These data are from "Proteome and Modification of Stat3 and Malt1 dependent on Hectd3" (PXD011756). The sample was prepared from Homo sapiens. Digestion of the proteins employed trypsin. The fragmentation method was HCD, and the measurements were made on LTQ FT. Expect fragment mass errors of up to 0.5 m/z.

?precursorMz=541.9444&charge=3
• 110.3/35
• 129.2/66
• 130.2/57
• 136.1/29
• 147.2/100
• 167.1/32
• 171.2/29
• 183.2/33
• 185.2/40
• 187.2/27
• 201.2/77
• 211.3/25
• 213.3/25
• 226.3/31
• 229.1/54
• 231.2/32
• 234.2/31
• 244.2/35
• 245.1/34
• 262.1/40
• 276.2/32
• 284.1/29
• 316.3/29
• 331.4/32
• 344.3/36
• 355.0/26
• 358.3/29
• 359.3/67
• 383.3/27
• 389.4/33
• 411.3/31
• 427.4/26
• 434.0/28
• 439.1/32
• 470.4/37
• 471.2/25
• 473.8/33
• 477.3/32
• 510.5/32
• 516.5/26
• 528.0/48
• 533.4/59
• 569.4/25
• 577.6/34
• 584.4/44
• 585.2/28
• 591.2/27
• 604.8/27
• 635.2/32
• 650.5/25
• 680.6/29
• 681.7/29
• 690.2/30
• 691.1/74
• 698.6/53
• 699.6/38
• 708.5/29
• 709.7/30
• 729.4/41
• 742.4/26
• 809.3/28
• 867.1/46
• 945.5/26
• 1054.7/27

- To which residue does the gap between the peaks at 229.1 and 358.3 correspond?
  Difference 129.2, in line with glutamate (E) (residue mass 129.0).

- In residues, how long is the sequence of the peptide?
  Length: 15 residues.

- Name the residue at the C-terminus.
  Lysine (K).

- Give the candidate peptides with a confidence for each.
  LDEVITSHGAIEPDK 0.99

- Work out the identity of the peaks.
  {"y1": 147.2, "y2": 262.1, "y3": 359.3, "y7": 729.4, "y8²⁺": 434.0, "y10": 1054.7, "y10²⁺": 528.0, "y11²⁺": 584.4, "y13²⁺": 698.6, "b2": 229.1, "b3": 358.3, "y1-H2O": 129.2, "a2": 201.2, "Imm-H": 110.3}

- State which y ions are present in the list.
  y1, y2, y3, y7, y8, y10, y11 and y13.

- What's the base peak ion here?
  Identity of m/z 147.2: y1 - the last residue (K), charge 1+.

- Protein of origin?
  Glycylpeptide N-tetradecanoyltransferase 2 (NMT2, O60551), residues 130 to 144.